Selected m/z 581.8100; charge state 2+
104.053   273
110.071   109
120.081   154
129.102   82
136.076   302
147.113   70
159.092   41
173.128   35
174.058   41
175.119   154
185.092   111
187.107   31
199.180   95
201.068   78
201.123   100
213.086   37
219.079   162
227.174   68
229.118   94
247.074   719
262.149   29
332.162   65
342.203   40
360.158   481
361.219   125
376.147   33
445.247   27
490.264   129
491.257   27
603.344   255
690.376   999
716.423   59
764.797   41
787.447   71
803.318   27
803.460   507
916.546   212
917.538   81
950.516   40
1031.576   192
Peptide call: MDLLSLEVSR 0.99
Mods: none
Elemental formula: C49H87N13O17S
Precursor error: -0.8 ppm
Intensity explained: 77%
Backbone bonds with an ion: 9 of 9
Source protein: BEN domain-containing protein 3 (Bend3, Q6PAL0)
Position in protein: 214-223
Organism: Mus musculus
Precursor neutral mass: 1161.605 Da
Residues whose order the peaks leave open: none
Matched peaks:
y6	690.376
b2	247.074
y7	803.460
b3	360.158
M immonium	104.053
y5	603.344
y8	916.546
y9	1031.576
a2	219.079
y1	175.119
y4	490.264
y3	361.219
int(LS)	201.123
int(LL-CO)	199.180
int(DL)	229.118
int(LL)	227.174
a3	332.162
int(DLL)	342.203
int(LS-CO)	173.128
int(VS)	187.107
y2	262.149

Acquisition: The sample is from Mus musculus. Sample details: strain: E14 embryonic stem cells; material: nuclear extract; genotype: endogenous N-terminal FLAG-HA-tagged Kat6b; treatment: FLAG affinity purification, bait KAT6B; extract: anti-FLAG pull-down eluate, in-gel trypsin digest. Proteolytic enzyme: trypsin. Instrument used: Orbitrap Fusion Lumos. Fragmentation used: HCD.